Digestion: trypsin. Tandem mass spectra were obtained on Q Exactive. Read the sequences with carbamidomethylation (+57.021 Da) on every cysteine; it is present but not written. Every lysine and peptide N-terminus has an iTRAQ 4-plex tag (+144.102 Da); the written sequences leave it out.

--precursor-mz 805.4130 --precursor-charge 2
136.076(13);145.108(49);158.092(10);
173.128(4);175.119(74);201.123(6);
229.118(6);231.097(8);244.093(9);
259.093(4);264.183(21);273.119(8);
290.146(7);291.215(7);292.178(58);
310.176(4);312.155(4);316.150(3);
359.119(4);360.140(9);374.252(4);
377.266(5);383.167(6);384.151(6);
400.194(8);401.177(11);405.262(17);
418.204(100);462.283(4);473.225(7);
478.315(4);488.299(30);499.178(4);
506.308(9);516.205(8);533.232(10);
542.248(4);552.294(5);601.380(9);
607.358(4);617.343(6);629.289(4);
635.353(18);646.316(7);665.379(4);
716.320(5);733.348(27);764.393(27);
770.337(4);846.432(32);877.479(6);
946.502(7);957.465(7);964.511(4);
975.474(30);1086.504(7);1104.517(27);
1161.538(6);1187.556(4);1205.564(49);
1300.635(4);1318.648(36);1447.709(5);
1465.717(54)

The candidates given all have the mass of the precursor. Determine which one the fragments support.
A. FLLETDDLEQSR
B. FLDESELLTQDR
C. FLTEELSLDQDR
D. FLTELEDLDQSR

Chosen: C (FLTEELSLDQDR).

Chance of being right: 99%
Assignments: y3 (418.204), y1 (175.119), b1 (292.178), y10 (1205.564), intact tag (145.108), y11 (1318.648), y7 (846.432), y8 (975.474), b3-H2O (488.299), y9 (1104.517), b5 (764.393), y6 (733.348), a1 (264.183), b4 (635.353), b2 (405.262), y3-NH3 (401.177), y4 (533.232), y1-NH3 (158.092), internal DQ (244.093), internal TEE (360.140), b3 (506.308), y2-NH3 (273.119), y3-H2O (400.194), internal TE (231.097), y4-NH3 (516.205), y2 (290.146), y8-H2O (957.465), y9-H2O (1086.504), internal LTEE (473.225), b7-H2O (946.502), y5 (646.316), b4-H2O (617.343), internal LS (201.123), b6 (877.479), internal LD (229.118), a2 (377.266), y6-NH3 (716.320), internal LS-CO (173.128), internal EE (259.093), y10-H2O (1187.556), y5-NH3 (629.289), internal DQD (359.119), a4 (607.358), a3 (478.315), y11-H2O (1300.635), b7 (964.511), internal SLD (316.150)